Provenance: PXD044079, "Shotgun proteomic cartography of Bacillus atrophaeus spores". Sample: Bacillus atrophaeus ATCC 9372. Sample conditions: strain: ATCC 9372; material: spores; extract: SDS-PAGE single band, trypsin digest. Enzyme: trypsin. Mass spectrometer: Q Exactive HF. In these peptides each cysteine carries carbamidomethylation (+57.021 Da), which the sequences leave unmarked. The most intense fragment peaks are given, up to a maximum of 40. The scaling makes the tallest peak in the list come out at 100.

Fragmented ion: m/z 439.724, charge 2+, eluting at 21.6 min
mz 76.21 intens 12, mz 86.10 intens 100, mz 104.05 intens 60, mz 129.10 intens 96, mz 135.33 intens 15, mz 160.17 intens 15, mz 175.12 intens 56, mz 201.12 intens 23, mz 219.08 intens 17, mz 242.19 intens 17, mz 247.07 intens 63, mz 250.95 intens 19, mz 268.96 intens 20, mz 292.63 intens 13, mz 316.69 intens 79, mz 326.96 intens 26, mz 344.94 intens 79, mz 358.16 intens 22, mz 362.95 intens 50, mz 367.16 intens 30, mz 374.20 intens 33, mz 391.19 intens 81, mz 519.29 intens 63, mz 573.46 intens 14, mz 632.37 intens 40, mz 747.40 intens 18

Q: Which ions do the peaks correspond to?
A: 175.12 y1, 391.19 y3, 519.29 y4, 632.37 y5, 316.69 y5 2+, 747.40 y6, 374.20 y6 2+, 247.07 b2, 219.08 a2, 242.19 IK internal, 86.10 L/I immonium, 104.05 M immonium

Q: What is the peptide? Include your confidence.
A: MDIKTDR [high]

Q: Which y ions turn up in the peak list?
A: y1, y3, y4, y5 and y6.

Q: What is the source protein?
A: YnaD (BATR1942_01300, A0ABM5LTX4), residues 1 to 7.